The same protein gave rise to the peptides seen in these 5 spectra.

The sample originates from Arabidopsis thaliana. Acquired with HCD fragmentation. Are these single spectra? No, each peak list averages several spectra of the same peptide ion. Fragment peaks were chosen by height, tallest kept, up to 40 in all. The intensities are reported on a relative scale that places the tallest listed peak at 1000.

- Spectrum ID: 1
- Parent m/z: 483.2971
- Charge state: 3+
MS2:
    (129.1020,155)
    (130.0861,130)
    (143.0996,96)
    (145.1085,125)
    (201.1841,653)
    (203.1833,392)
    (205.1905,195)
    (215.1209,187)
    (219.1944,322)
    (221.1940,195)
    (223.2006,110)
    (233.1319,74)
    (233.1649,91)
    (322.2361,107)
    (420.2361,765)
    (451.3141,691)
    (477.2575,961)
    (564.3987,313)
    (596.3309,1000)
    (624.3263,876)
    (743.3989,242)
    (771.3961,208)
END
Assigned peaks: [(420.2361, "b1"), (451.3141, "y1"), (477.2575, "b2"), (564.3987, "y2"), (596.3309, "a3"), (624.3263, "b3"), (743.3989, "a4"), (771.3961, "b4")]
Peptide matches:
#1 (+304.21)-DGFFILK(+304.21) (prob. 99%)

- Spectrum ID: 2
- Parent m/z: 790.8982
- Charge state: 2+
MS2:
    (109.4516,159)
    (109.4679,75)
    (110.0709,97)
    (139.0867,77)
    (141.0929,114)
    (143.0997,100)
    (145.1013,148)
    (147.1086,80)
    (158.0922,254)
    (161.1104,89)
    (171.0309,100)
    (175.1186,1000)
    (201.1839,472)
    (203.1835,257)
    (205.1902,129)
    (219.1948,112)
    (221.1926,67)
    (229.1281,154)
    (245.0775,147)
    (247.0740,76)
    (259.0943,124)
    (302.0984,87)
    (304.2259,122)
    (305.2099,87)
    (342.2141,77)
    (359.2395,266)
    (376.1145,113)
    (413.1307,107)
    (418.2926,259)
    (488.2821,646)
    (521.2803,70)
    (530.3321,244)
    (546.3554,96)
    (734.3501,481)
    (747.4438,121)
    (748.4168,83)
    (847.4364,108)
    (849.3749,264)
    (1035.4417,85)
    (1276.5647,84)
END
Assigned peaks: [(158.0922, "y1-NH3"), (175.1186, "y1"), (229.1281, "y2-NH3"), (245.0775, "int DE"), (247.0740, "int DM"), (302.0984, "int ADD"), (305.2099, "whole tag"), (342.2141, "y3-NH3"), (359.2395, "y3"), (376.1145, "int MDE"), (418.2926, "b1"), (488.2821, "y4"), (546.3554, "b2"), (734.3501, "y6"), (847.4364, "b5"), (849.3749, "y7"), (1035.4417, "y9")]
Peptide matches:
#1 (+304.21)-LQADDMDELAR (prob. 99%)

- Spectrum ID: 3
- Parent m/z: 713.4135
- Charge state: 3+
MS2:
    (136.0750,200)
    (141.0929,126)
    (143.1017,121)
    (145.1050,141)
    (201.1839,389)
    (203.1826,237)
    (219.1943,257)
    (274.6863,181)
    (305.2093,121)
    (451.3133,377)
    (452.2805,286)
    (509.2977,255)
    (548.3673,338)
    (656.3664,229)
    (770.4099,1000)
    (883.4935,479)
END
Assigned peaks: [(274.6863, "y2 2+"), (305.2093, "whole tag"), (451.3133, "y1"), (452.2805, "b1"), (509.2977, "b2"), (548.3673, "y2"), (656.3664, "b3"), (770.4099, "b4"), (883.4935, "b5")]
Peptide matches:
#1 (+304.21)-FGFNLLVGGFFSPK(+304.21) (prob. 99%)

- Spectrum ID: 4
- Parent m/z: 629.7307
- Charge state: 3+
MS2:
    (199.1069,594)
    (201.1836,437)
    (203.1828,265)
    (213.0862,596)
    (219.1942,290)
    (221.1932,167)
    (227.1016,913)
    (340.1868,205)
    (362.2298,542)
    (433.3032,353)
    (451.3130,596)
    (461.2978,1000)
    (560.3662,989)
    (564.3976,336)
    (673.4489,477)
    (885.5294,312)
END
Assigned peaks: [(199.1069, "int PE-CO"), (213.0862, "int PD"), (227.1016, "int PE"), (340.1868, "int PEI"), (362.2298, "b1"), (433.3032, "a2"), (451.3130, "y1"), (461.2978, "b2"), (560.3662, "b3"), (564.3976, "y2"), (673.4489, "b4"), (885.5294, "b6")]
Peptide matches:
#1 (+304.21)-GVVLPDVPEILK(+304.21) (prob. 99%)

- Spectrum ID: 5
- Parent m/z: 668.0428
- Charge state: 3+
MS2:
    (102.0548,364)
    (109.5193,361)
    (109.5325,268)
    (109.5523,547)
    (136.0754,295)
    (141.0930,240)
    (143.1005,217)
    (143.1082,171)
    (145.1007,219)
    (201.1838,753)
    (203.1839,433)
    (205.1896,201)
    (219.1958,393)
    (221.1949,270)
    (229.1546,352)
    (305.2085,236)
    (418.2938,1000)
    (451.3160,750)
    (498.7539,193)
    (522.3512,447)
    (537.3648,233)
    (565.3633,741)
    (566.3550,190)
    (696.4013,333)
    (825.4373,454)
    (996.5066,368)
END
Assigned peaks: [(102.0548, "Imm-E"), (305.2085, "whole tag"), (418.2938, "b1"), (451.3160, "y1"), (522.3512, "y2"), (537.3648, "a2"), (565.3633, "b2"), (696.4013, "b3"), (825.4373, "b4"), (996.5066, "b6")]
Peptide matches:
#1 (+304.21)-LFMENGIEELAK(+304.21) (prob. 99%)

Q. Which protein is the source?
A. Ferredoxin--nitrite reductase, chloroplastic (NIR1, Q39161).

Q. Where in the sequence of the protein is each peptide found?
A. DGFFILK (54-60), LFMENGIEELAK (82-93), GVVLPDVPEILK (173-184), FGFNLLVGGFFSPK (278-291), LQADDMDELAR (399-409).

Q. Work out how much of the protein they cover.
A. Coverage = 56/586 residues = 10%.